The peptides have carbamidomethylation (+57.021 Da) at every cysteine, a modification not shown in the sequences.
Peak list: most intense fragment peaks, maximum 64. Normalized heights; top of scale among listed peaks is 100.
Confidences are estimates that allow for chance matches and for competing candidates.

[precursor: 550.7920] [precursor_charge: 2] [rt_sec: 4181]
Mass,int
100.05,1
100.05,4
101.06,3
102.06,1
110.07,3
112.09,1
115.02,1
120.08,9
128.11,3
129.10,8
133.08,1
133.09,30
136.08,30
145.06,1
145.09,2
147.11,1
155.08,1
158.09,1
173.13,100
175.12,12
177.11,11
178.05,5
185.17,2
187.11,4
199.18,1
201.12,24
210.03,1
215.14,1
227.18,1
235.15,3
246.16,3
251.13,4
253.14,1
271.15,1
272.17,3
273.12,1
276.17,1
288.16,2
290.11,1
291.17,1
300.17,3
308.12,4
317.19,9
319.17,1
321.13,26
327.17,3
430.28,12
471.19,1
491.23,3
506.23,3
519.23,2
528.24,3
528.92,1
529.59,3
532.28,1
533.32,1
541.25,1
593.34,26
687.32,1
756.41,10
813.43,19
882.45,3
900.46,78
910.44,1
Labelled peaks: 112.09 [imm. R-NH3], 136.08 [imm. Y], 145.06 [int. SG], 158.09 [y1-NH3], 173.13 [a2], 175.12 [y1], 201.12 [b2], 246.16 [y2], 288.16 [b3], 290.11 [int. SGY-H2O], 300.17 [y3-NH3], 308.12 [int. SGY], 317.19 [y3], 327.17 [b4-H2O], 430.28 [y4], 471.19 [int. SGYY], 593.34 [y5], 756.41 [y6], 813.43 [y7], 882.45 [y8-H2O], 900.46 [y8]
Best hit: SLSGYYLAAR (0.99)
Chemical formula: C50H77N13O15; Monoisotopic mass: 1099.5662 Da; Precursor error: +2.9 ppm; Share of listed intensity explained: 68%; Bond coverage: 8 of 9; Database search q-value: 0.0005

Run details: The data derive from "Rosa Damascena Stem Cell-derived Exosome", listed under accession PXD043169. The analysed material came from Rosa x damascena. Sample conditions: material: stem cell-derived exosome; extract: SDS-PAGE in-gel tryptic digest. Proteolysis was carried out with trypsin. Measurements were performed with Q Exactive as the instrument.